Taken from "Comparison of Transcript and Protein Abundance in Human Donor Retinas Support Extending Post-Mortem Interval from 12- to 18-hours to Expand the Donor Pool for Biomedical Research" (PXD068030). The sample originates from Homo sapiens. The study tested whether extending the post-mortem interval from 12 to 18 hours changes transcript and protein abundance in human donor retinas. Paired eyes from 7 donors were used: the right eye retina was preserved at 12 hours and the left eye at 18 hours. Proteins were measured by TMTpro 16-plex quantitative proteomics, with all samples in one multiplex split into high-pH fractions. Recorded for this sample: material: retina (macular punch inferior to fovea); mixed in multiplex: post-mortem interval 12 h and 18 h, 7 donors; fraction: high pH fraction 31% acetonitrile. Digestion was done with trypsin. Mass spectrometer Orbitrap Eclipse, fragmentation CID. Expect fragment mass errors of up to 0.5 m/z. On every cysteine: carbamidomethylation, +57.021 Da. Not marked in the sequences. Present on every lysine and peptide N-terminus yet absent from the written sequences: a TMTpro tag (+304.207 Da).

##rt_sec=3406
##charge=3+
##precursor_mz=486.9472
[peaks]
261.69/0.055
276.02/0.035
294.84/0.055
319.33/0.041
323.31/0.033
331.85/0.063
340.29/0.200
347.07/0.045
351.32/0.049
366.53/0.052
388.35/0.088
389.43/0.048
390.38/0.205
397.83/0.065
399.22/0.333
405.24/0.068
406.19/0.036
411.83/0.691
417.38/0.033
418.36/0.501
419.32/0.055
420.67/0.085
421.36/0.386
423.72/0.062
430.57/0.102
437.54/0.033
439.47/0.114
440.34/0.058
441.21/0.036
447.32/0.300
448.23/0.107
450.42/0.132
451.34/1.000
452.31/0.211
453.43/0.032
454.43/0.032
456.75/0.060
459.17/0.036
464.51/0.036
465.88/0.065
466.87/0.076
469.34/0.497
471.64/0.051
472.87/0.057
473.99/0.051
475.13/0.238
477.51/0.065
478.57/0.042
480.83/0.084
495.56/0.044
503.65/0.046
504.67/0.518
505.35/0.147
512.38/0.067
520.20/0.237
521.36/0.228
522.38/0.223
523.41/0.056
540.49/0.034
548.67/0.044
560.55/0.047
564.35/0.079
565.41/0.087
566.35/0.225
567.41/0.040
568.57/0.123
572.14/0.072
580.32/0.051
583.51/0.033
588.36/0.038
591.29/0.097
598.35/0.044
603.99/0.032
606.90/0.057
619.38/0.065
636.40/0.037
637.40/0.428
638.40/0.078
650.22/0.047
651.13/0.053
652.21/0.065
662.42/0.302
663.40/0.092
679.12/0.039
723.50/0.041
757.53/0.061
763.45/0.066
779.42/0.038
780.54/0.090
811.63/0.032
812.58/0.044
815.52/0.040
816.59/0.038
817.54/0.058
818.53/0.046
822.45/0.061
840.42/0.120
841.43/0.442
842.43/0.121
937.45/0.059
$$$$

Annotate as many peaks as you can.
451.34 (y1), 522.38 (y2), 637.40 (y3), 399.22 (y4^2), 418.36 (b1), 662.42 (b3), 822.45 (b4), 411.83 (b4^2), 937.45 (b5), 469.34 (b5^2), 504.67 (b6^2), 619.38 (y3-H2O), 390.38 (a1 or y4-H2O^2), 419.32 (b1 isotope), 452.31 (y1 isotope), 523.41 (y2 isotope), 638.40 (y3 isotope), 663.40 (b3 isotope)

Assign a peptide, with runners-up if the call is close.
IPFCDAK (confidence 99%)

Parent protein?
Stearoyl-CoA desaturase 5 (SCD5, Q86SK9), residues 11 to 17.